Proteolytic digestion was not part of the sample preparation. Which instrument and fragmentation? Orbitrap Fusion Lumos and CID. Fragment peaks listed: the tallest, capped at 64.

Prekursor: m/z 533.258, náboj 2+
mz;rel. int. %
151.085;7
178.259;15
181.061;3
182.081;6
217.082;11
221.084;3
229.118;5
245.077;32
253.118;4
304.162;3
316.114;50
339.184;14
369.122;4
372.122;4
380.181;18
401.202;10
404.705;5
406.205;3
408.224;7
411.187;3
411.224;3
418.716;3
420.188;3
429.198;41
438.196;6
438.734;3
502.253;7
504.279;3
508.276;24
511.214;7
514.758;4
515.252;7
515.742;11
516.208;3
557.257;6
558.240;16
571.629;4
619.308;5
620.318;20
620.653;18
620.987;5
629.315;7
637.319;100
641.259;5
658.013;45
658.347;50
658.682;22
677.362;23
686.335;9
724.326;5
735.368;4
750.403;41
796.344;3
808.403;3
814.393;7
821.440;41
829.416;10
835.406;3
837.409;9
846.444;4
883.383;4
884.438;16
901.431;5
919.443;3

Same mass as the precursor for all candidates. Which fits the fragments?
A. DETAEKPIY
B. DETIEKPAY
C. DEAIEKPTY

C fits best. b and y ions matched in the spectrum: 5 for A, 7 for B and 13 for C.

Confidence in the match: very strong, 99%
Annotated peaks: 637.319 = y5, 316.114 = b3, 429.198 = b4, 821.440 = y7, 750.403 = y6, 245.077 = b2, 508.276 = y4, 380.181 = y3, 558.240 = b5, 884.438 = b8, 217.082 = a2, 401.202 = a4, 686.335 = b6, 182.081 = y1, 619.308 = y5-H2O, 411.224 = y7++, 411.187 = b4-H2O